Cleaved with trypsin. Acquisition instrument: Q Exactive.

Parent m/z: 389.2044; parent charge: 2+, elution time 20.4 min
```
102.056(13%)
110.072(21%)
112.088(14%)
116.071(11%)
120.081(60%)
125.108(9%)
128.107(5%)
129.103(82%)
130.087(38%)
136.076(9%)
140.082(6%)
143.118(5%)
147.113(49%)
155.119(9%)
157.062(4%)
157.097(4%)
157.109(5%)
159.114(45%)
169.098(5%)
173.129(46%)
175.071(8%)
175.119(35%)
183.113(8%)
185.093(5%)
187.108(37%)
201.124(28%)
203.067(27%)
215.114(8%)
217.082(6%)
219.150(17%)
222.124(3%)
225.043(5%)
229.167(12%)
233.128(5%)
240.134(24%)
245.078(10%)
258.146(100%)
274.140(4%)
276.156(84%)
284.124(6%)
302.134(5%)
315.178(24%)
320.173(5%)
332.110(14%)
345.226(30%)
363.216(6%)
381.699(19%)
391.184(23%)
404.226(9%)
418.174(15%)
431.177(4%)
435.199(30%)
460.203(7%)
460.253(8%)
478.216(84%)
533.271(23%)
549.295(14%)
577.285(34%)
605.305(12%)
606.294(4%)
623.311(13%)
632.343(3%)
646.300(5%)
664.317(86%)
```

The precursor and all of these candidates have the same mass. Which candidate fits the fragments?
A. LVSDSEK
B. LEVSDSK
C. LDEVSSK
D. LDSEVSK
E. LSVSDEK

E fits best. Matching b and y ions: 4 for A, 2 for B, 3 for C, 3 for D and 7 for E.

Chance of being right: 0.99
Peak assignments: 102.056 imm. E | 129.103 y1-H2O | 130.087 y1-NH3 | 147.113 y1 | 159.114 internal SV-CO | 169.098 internal SV-H2O | 173.129 a2 | 175.071 internal SD-CO | 183.113 b2-H2O | 187.108 internal SV | 201.124 b2 | 203.067 internal SD | 217.082 internal DE-CO | 245.078 internal DE | 258.146 y2-H2O | 274.140 internal SVS | 276.156 y2 | 284.124 internal VSD-H2O | 302.134 internal VSD | 332.110 internal SDE | 391.184 y3 | 431.177 internal VSDE | 460.203 y4-H2O | 478.216 y4 | 577.285 y5 | 646.300 y6-H2O | 664.317 y6